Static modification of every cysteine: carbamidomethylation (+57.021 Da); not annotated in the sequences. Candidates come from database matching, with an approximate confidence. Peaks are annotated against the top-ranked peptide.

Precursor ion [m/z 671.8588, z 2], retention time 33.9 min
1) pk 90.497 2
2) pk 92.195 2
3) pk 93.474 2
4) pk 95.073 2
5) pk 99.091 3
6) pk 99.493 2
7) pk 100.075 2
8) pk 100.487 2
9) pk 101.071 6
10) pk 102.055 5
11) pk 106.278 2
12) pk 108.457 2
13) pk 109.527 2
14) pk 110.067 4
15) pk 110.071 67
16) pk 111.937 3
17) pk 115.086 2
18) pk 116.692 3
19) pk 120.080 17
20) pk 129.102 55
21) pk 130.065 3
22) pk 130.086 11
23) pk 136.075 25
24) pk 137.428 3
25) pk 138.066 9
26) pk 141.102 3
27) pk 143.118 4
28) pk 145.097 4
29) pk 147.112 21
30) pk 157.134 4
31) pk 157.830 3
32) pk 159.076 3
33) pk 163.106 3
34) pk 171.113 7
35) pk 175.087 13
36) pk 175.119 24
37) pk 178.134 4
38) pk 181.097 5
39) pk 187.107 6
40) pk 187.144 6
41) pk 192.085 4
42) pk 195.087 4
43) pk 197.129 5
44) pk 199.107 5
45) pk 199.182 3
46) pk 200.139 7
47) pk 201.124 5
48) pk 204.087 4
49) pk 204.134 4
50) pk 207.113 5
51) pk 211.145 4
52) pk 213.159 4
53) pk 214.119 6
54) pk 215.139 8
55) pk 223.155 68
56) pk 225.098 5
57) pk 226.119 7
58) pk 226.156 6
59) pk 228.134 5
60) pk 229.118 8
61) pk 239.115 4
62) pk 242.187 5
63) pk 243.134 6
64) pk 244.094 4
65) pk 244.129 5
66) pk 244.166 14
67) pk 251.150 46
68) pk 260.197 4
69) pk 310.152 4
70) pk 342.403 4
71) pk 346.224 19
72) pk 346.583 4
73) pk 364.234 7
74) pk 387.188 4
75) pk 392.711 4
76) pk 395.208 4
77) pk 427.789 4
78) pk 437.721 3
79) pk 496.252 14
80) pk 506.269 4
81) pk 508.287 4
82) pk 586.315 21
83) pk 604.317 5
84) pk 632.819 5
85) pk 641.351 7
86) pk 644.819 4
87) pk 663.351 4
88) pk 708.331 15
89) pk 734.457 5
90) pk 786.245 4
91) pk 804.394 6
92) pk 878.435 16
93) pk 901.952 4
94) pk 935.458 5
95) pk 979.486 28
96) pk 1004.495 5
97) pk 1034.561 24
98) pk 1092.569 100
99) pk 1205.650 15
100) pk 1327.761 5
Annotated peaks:
y1 175.119
y3 395.208
y4 496.252
y6 708.331
y8 878.435
y9 979.486
y10 1092.569
y11 1205.650
b2 251.150
b3 364.234
y7-NH3 804.394
b3-H2O 346.224
a2 223.155
prec-NH3²⁺ 663.351
internal GL-CO 143.118
internal TG 159.076
internal GL 171.113
internal LT-CO 187.144
internal LT-H2O 197.129
internal LP 211.145
internal LT 215.139
imm H 110.071
imm Y 136.075
Possible peptides:
#1 HILTGLPDTYGR 0.99
Mods: none | Matched intensity: 52% | Peptide ends: one end was not made by the enzyme | Order not fixed by the main ion series: G5-L6, P7-D8, Y10-G11

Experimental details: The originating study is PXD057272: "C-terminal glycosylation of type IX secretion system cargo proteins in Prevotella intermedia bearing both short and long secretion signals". Sample: Prevotella intermedia ATCC 25611 = DSM 20706. The sample: strain: ATCC 25611; medium: brain-heart infusion and tryptic soy broth with hemin, vitamin K and cysteine; time: 24 h growth. The proteins had been digested by trypsin. Acquisition was done on Orbitrap Fusion Lumos.